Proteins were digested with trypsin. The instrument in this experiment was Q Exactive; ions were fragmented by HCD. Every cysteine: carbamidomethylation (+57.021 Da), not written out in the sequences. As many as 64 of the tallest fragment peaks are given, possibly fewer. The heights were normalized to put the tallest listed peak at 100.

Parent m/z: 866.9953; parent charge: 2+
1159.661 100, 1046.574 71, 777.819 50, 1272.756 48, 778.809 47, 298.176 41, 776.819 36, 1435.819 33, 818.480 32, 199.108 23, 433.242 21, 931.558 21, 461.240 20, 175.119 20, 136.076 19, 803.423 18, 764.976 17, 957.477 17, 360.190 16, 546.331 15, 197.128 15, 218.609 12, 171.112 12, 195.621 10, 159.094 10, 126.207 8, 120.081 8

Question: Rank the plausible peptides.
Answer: {"TPVYLLDITTLSQLR": "confident, 99%"}

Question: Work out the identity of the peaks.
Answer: imm Y at 136.076, a2+ at 171.112, y1+ at 175.119, internal PV at 197.128, b2+ at 199.108, b3+ at 298.176, internal PVY at 360.190, a4+ at 433.242, b4+ at 461.240, y7+ at 818.480, y8+ at 931.558, y9+ at 1046.574, y10+ at 1159.661, y11+ at 1272.756, y12+ at 1435.819

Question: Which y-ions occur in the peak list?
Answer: y1, y7, y8, y9, y10, y11 and y12.

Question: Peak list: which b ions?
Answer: b2, b3 and b4.

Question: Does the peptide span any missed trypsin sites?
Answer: No missed sites.